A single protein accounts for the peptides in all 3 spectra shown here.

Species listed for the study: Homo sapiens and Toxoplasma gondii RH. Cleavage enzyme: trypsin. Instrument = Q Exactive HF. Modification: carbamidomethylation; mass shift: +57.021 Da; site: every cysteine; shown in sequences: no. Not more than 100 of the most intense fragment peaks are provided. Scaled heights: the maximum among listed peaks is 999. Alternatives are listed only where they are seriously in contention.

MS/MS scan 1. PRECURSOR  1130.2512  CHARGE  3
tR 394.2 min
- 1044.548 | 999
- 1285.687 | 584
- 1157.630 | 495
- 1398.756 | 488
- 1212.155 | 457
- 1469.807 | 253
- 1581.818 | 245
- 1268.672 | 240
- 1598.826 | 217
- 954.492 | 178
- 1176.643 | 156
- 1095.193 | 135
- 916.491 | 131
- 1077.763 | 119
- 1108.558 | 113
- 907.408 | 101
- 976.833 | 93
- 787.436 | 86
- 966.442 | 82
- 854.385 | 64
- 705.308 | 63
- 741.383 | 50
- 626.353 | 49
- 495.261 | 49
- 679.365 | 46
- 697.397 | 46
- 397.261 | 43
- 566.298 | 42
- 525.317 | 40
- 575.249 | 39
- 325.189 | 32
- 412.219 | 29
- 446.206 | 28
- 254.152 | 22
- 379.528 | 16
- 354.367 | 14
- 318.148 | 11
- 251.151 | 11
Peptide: VAM[+15.9949]QEFMIAPVGASTIQEAIQIGAEVYQHLK (almost certain)
Ions assigned: 397.26 y3, 525.32 y4, 787.44 y6, 916.49 y7, 1044.55 y9, 1157.63 y10, 1285.69 y11, 1398.76 y12, 1469.81 y13, 1598.83 y14, 1176.64 y22++, 1212.16 y23++, 1268.67 y24++, 318.15 b3, 446.21 b4, 575.25 b5, 966.44 b8, 1581.82 y14-NH3, 254.15 b3-CH4SO, 251.15 int(HL), 325.19 int(APVG), 412.22 int(PVGAS)

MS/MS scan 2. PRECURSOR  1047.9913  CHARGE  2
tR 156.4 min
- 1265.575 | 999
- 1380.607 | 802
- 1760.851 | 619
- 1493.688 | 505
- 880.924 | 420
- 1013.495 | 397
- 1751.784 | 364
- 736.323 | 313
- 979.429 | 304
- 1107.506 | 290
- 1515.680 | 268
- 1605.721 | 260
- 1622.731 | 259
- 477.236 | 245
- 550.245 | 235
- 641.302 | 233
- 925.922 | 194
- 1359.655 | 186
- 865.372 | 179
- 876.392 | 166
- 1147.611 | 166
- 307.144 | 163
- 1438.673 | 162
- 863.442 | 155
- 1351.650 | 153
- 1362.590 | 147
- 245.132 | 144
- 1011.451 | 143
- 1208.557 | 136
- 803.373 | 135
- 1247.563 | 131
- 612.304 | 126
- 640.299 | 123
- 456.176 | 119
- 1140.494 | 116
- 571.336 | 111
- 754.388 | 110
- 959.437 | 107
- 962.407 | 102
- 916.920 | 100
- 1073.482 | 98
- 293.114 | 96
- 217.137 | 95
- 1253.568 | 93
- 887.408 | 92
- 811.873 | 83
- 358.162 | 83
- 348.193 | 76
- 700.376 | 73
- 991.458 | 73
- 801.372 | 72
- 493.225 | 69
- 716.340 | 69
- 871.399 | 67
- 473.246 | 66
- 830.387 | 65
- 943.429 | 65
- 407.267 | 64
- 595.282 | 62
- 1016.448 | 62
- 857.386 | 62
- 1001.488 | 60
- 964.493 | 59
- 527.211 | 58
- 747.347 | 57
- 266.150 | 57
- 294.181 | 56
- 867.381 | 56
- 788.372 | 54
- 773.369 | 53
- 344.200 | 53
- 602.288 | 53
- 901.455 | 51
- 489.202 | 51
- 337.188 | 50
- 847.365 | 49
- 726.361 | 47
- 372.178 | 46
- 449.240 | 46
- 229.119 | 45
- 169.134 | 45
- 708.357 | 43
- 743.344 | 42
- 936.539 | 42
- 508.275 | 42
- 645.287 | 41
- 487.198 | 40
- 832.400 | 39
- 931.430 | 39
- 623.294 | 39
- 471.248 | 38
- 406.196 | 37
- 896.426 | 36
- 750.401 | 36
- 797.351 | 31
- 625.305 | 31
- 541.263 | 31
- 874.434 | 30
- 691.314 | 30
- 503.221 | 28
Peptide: LMVEELDGTKNEWGWCK (almost certain)
Ions assigned: 307.14 y2, 493.23 y3, 550.25 y4, 736.32 y5, 865.37 y6, 1107.51 y8, 1208.56 y9, 1265.58 y10, 1380.61 y11, 1493.69 y12, 747.35 y12++, 1622.73 y13, 811.87 y13++, 1751.78 y14, 876.39 y14++, 925.92 y15++, 991.46 y16++, 245.13 b2, 344.20 b3, 473.25 b4, 602.29 b5, 1359.66 b12, 773.37 b13++, 847.37 y6-H2O, 1247.56 y10-H2O, 1362.59 y11-H2O, 1605.72 y13-NH3, 867.38 y14-H2O++, 916.92 y15-H2O++, 217.14 a2, 229.12 int(VE), 358.16 int(VEE), 372.18 int(EEL), 471.25 int(VEEL), 487.20 int(NEWG), 489.20 int(MVEE)

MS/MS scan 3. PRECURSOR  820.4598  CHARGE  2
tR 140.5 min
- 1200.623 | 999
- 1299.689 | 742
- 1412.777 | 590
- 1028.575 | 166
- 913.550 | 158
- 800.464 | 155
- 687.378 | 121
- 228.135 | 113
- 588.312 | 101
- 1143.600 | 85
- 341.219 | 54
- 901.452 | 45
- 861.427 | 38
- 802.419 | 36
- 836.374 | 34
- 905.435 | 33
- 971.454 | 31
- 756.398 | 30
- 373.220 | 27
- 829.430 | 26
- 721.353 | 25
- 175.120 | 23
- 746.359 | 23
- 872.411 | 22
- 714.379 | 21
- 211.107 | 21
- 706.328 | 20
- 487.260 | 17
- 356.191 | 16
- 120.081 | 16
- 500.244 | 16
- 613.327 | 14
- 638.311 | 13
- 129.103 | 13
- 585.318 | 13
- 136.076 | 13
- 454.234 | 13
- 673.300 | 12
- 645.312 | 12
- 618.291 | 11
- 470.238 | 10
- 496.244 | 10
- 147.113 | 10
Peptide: VQIVGDDLLVTNPTR (almost certain)
Ions assigned: 175.12 y1, 373.22 y3, 487.26 y4, 588.31 y5, 687.38 y6, 800.46 y7, 913.55 y8, 1028.58 y9, 1143.60 y10, 1200.62 y11, 1299.69 y12, 1412.78 y13, 228.14 b2, 341.22 b3, 356.19 y3-NH3, 470.24 y4-NH3, 211.11 b2-NH3

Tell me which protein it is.
Enolase 2 (ENO2, Q9BPL7, Toxoplasma gondii).

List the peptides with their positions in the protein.
LMVEELDGTKNEWGWCK (92-108), VAMQEFMIAPVGASTIQEAIQIGAEVYQHLK (170-200), VQIVGDDLLVTNPTR (325-339).

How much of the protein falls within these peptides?
14% of the sequence (63 out of 444 residues).